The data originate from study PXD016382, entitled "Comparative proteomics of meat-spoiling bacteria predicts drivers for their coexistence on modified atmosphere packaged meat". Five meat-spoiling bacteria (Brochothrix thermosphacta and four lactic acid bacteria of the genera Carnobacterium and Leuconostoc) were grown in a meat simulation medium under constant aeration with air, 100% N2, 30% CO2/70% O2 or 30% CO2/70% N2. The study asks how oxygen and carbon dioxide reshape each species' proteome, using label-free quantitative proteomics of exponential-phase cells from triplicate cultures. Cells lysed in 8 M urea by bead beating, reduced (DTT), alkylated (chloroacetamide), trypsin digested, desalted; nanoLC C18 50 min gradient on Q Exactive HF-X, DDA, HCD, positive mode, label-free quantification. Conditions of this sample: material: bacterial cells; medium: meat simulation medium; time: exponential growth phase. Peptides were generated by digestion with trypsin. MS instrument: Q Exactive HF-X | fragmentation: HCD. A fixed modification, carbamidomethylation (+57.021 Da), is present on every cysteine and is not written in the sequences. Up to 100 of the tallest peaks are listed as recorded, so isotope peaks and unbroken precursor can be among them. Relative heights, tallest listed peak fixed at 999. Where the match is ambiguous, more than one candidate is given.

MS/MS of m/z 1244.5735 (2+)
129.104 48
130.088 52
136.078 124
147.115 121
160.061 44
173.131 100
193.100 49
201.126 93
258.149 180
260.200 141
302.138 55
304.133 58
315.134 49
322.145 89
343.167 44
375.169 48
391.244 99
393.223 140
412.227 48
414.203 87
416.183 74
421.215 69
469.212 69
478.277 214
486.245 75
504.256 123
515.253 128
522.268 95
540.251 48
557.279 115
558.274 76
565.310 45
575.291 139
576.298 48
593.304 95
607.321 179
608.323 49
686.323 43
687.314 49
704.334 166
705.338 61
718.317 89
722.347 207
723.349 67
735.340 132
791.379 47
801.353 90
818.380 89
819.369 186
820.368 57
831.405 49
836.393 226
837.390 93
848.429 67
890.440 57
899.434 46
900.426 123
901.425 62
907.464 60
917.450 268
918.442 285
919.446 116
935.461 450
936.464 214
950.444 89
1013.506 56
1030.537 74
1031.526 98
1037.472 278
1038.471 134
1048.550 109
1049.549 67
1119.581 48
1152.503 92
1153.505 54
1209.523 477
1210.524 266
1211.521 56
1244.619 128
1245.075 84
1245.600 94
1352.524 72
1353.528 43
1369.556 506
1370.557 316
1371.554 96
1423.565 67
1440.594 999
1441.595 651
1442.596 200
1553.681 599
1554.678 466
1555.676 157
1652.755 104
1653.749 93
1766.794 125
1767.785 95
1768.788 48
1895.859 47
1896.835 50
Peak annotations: 147.115 [y1 +K] | 260.200 [y2 +I] | 391.244 [y3 +M] | 478.277 [y4 +S] | 607.321 [y5 +E] | 950.444 [y8 +NND] | 1037.472 [y9 +S] | 1152.503 [y10 +D] | 1209.523 [y11 +G] | 1369.556 [y12 +C] | 1440.594 [y13 +A] | 1553.681 [y14 +I] | 201.126 [b2 +SL] | 258.149 [b3 +G] | 421.215 [b4 +Y] | 522.268 [b5 +T] | 593.304 [b6 +A] | 722.347 [b7 +E] | 836.393 [b8 +N] | 935.461 [b9 +V] | 1048.550 [b10 +I] | 1119.581 [b11 +A] | 1652.755 [b16] | 1766.794 [b17 +N] | 129.104 [y1-18] | 130.088 [y1-17] | 819.369 [y7-17] | 1352.524 [y12-17] | 1423.565 [y13-17] | 504.256 [b5-18] | 575.291 [b6-18] | 704.334 [b7-18] | 818.380 [b8-18] | 917.450 [b9-18] | 918.442 [b9-17] | 1030.537 [b10-18] | 1031.526 [b10-17] | 173.131 [a2] | 565.310 [a6] | 907.464 [a9] | 302.138 [internal TAE] | 304.133 [internal GYT-18] | 315.134 [internal AEN] | 322.145 [internal GYT] | 343.167 [internal ENV] | 414.203 [internal AENV] | 416.183 [internal TAEN] | 136.078 [immonium Y] | 576.298 [b6-18 iso1] | 608.323 [y5 iso1] | 705.338 [b7-18 iso1] | 723.349 [b7 iso1] | 820.368 [y7-17 iso1] | 837.390 [b8 iso1] | 919.446 [b9-17 iso1] | 936.464 [b9 iso1] | 1038.471 [y9 iso1] | 1049.549 [b10 iso1] | 1153.505 [y10 iso1] | 1210.524 [y11 iso1] | 1211.521 [y11 iso2] | 1353.528 [y12-17 iso1] | 1370.557 [y12 iso1] | 1371.554 [y12 iso2] | 1441.595 [y13 iso1] | 1442.596 [y13 iso2] | 1554.678 [y14 iso1] | 1555.676 [y14 iso2] | 1653.749 [b16 iso1] | 1767.785 [b17 iso1] | 1768.788 [b17 iso2]
Best hit: SLGYTAENVIACGDSNNDESMIK
Reliability: 99%
Elemental formula: C101H162N28O41S2; Calculated mass: 2487.0894 Da; Organism: Brochothrix thermosphacta; Order taken from the database: S1-L2